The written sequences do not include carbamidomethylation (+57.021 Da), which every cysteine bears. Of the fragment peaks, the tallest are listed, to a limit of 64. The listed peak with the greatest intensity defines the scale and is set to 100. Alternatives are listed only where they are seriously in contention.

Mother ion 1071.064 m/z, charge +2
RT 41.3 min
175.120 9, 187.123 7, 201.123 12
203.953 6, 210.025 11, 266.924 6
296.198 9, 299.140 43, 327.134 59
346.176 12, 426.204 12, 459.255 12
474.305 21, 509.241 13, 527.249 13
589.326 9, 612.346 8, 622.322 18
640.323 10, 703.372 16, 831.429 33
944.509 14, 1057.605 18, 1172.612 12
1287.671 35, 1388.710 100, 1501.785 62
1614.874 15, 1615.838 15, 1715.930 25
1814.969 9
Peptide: YYVTLITDDLIQNDSVIR [very high]
Modifications: none | Formula: C96H153N23O32 | Calculated monoisotopic mass: 2140.1052 Da | Share of listed intensity explained: 87% | Bond coverage: 14 of 17
Peaks accounted for: 175.120 -> y1 | 474.305 -> y4 | 589.326 -> y5 | 703.372 -> y6 | 831.429 -> y7 | 944.509 -> y8 | 1057.605 -> y9 | 1172.612 -> y10 | 1287.671 -> y11 | 1388.710 -> y12 | 1501.785 -> y13 | 1614.874 -> y14 | 1715.930 -> y15 | 1814.969 -> y16 | 327.134 -> b2 | 426.204 -> b3 | 527.249 -> b4 | 640.323 -> b5 | 509.241 -> b4-H2O | 622.322 -> b5-H2O | 299.140 -> a2 | 201.123 -> internal-VT

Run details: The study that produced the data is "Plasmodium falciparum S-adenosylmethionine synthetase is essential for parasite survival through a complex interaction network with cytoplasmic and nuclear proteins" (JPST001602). Sample details: organism: Plasmodium falciparum; strain: NF54; extract: streptavidin pull-down of biotinylated proteins; method: nanoLC-MS/MS Orbitrap Exploris 480 DDA positive mode. Proteins were digested with trypsin. Acquired with HCD fragmentation.